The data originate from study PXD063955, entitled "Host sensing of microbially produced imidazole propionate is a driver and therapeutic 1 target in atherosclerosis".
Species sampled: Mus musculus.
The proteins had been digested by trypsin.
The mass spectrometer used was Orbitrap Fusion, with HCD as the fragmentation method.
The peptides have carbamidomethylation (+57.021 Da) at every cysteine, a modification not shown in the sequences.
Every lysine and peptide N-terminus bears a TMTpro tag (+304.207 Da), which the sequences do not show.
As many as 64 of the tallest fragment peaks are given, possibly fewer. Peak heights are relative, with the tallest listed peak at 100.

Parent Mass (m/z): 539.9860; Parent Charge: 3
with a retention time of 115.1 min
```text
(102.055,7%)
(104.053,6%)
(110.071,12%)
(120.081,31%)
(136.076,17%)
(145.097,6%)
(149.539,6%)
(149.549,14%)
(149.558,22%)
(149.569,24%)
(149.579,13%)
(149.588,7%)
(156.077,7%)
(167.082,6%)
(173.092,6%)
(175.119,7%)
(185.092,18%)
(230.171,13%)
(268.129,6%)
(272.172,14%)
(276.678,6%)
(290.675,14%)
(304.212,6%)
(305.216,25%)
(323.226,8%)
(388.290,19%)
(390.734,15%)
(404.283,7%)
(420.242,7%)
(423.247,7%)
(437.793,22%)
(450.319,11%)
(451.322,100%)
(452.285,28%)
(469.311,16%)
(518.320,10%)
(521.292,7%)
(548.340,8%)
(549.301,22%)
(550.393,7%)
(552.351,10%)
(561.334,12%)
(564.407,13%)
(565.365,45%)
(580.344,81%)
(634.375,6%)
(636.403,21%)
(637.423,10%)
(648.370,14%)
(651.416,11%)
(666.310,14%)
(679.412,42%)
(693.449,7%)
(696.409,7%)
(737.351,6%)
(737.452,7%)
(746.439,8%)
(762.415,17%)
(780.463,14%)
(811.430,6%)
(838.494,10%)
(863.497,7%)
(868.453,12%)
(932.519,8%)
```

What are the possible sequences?
1. FQVTTTANK [99%]

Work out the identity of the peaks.
451.322 (y1), 565.365 (y2), 636.403 (y3), 737.452 (y4), 838.494 (y5), 452.285 (b1), 580.344 (b2), 679.412 (b3), 780.463 (b4), 548.340 (y2-NH3), 863.497 (b5-H2O), 552.351 (a2), 651.416 (a3), 145.097 (internal TA-CO), 173.092 (internal TA), 120.081 (Imm-F), 305.216 (tag ion)